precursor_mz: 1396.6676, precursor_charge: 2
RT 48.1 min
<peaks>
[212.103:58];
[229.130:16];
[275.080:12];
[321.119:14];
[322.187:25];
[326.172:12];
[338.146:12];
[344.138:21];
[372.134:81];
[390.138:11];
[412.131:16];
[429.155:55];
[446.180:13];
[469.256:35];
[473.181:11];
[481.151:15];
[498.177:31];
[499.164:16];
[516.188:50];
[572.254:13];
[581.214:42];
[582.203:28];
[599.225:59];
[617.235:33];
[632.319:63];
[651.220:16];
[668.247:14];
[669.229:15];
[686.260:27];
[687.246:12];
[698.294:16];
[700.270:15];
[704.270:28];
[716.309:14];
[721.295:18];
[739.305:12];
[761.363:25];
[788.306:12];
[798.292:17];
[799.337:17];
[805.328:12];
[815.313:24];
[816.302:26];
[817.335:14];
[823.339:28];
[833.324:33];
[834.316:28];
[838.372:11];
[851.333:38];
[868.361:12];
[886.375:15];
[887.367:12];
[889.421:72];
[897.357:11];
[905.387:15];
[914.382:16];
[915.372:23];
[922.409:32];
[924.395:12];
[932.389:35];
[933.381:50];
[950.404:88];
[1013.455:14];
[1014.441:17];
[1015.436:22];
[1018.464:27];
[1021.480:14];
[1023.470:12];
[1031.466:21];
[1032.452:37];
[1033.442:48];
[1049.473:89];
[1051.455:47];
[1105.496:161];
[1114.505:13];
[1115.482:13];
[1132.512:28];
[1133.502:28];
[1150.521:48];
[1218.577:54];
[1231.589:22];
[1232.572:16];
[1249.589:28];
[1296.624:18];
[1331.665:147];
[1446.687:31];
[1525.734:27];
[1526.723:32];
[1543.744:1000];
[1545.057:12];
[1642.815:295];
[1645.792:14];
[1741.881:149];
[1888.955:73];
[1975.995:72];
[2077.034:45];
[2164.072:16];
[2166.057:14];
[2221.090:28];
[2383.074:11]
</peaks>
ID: VTPNC[Carbamidomethyl]GSTSFVVPDLISEQEYFFR
Confidence in the match: 99%
Elemental formula: C126H186N30O40S
Monoisotopic mass: 2791.3163 Da
Assignments: 212.10 = PN internal, 275.08 = NC[Carbamidomethyl] internal, 322.19 = y2, 326.17 = PDL internal, 372.13 = PNC[Carbamidomethyl] internal, 429.16 = PNC[Carbamidomethyl]G internal, 469.26 = y3, 473.18 = TPNC[Carbamidomethyl] internal, 516.19 = PNC[Carbamidomethyl]GS internal, 572.25 = b5, 617.24 = PNC[Carbamidomethyl]GST internal, 632.32 = y4, 698.29 = b7-18, 716.31 = b7, 761.36 = y5, 799.34 = b8-18, 886.38 = b9-18, 887.37 = b9-17, 889.42 = y6, 1018.46 = y7, 1033.44 = b10-18, 1051.46 = b10, 1105.50 = y8, 1132.51 = b11-18, 1133.50 = b11-17, 1150.52 = b11, 1218.58 = y9, 1231.59 = b12-18, 1232.57 = b12-17, 1249.59 = b12, 1296.62 = y22^2+, 1331.67 = y10, 1446.69 = y11, 1525.73 = y12-18, 1526.72 = y12-17, 1543.74 = y12, 1642.82 = y13, 1741.88 = y14, 1888.96 = y15, 1976.00 = y16, 2077.03 = y17, 2164.07 = y18, 2221.09 = y19

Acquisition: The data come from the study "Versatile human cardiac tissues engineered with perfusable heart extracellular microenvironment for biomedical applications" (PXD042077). The sample comes from Sus scrofa domesticus. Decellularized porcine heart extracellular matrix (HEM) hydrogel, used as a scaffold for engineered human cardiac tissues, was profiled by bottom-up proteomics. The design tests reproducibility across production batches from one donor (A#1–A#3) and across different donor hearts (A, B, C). Recorded for this sample: material: decellularized heart extracellular matrix hydrogel. Proteins were proteolysed with trypsin. The peptide ions were fragmented by HCD; the mass spectrometer was Q Exactive HF.